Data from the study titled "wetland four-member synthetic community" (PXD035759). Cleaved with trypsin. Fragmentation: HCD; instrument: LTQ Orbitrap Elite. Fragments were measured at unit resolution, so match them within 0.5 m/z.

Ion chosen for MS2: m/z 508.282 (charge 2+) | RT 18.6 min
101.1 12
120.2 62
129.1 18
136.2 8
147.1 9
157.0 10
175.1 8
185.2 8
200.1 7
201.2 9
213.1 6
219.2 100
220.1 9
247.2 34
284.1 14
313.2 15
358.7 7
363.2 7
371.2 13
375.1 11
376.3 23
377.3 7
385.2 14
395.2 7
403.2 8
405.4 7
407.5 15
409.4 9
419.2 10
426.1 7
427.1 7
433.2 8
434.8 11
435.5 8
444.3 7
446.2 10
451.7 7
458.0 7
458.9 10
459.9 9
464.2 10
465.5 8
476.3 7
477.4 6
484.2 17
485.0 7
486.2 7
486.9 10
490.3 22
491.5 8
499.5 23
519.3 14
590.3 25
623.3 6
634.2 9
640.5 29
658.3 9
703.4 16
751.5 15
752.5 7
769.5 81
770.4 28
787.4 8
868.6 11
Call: FVEGVLSHK (99%)
Mods: none | Monoisotopic mass: 1014.5498 Da | Matched intensity: 50% | Bonds covered: 8 of 8 | Protein: Cysteine--tRNA ligase (cysS, B8I157) | Position in protein: 329-337 | Taxon: Ruminiclostridium cellulolyticum | Order not fixed by the main ion series: none
Marked peaks:
219.2,a2
769.5,y7
247.2,b2
640.5,y6
770.4,y7 iso1
376.3,b3
499.5,parent-H2O(2+)
129.1,y1-H2O
484.2,y4
751.5,y7-H2O
385.2,y7(2+)
284.1,y2
371.2,y3
868.6,y8
434.8,y8(2+)
147.1,y1
433.2,b4
405.4,a4
377.3,b3 iso1
485.0,y4 iso1
623.3,y6-NH3